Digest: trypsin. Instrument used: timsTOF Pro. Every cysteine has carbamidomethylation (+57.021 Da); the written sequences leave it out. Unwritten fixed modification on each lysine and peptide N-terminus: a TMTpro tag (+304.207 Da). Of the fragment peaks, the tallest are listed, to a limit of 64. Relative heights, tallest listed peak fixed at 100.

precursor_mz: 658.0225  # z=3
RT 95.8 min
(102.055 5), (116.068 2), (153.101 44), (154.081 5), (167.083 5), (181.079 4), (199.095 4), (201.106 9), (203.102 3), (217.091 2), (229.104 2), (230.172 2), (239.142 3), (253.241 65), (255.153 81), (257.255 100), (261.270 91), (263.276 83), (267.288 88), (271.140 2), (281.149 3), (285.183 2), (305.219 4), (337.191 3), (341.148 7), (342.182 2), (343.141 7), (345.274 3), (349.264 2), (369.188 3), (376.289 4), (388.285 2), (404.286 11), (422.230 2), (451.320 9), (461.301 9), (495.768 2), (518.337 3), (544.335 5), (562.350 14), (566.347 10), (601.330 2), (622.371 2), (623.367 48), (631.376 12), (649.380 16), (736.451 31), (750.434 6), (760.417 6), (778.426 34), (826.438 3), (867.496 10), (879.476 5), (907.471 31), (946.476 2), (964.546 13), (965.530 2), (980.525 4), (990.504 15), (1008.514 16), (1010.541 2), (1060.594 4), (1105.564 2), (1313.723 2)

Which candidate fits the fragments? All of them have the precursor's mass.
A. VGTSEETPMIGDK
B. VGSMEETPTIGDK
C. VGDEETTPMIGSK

The answer is A. Matching the b and y ions to the spectrum gives 14 for A, 6 for B and 3 for C.

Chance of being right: 0.99
Assigned peaks:
m/z 102.055: imm. E
m/z 342.182: internal PMI
m/z 376.289: a1
m/z 404.286: b1
m/z 451.320: y1
m/z 461.301: b2
m/z 544.335: b3-H2O
m/z 562.350: b3
m/z 566.347: y2
m/z 623.367: y3
m/z 631.376: b4-H2O
m/z 649.380: b4
m/z 736.451: y4
m/z 750.434: a5
m/z 760.417: b5-H2O
m/z 778.426: b5
m/z 867.496: y5
m/z 879.476: a6
m/z 907.471: b6
m/z 964.546: y6
m/z 980.525: a7
m/z 990.504: b7-H2O
m/z 1008.514: b7
m/z 1105.564: b8